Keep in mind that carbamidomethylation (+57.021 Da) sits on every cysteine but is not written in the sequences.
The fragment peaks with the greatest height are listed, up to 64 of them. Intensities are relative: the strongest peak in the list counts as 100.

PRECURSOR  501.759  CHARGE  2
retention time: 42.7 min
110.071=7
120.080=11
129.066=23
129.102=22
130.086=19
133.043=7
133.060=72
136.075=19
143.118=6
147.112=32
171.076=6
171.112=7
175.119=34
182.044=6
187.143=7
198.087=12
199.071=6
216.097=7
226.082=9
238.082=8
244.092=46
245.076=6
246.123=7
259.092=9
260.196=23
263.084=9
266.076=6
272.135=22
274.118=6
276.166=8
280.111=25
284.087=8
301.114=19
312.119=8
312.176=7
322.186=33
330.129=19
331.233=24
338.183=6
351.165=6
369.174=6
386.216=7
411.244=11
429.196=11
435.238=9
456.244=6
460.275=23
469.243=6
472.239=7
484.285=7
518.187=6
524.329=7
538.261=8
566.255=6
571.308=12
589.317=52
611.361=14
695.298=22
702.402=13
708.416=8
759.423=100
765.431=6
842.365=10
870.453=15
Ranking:
* N[+0.9840]QGIEEALK (confidence 85%)
* NQ[+0.9840]GIEEALK (confidence 15%)
Modified residues: deamidation on N1
Molecular formula: C42H71N11O17
Bond coverage: 7 of 8
Species: Homo sapiens
Residues the ladder does not order: N1-Q2
Ion assignments for the first candidate: 147.112 (y1), 260.196 (y2), 331.233 (y3), 460.275 (y4), 589.317 (y5), 702.402 (y6), 759.423 (y7), 244.092 (b2), 301.114 (b3), 129.102 (y1-H2O), 130.086 (y1-NH3), 571.308 (y5-H2O), 870.453 (y8-NH3), 435.238 (y8-H2O^2+), 226.082 (b2-H2O), 284.087 (b3-NH3), 216.097 (a2), 143.118 (internal GI-CO), 171.112 (internal GI), 259.092 (internal EE), 312.119 (internal EEA-H2O), 330.129 (internal EEA), 429.196 (internal GIEE)

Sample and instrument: This sample is of Homo sapiens origin. Sample conditions: clinical group: histologically normal; time: adult; material: ovary; extract: basic reversed-phase peptide fractionation; method: basic reversed-phase fractionation, LTQ Orbitrap Elite; fraction: 17. The enzyme used for digestion was trypsin. Fragmentation = HCD.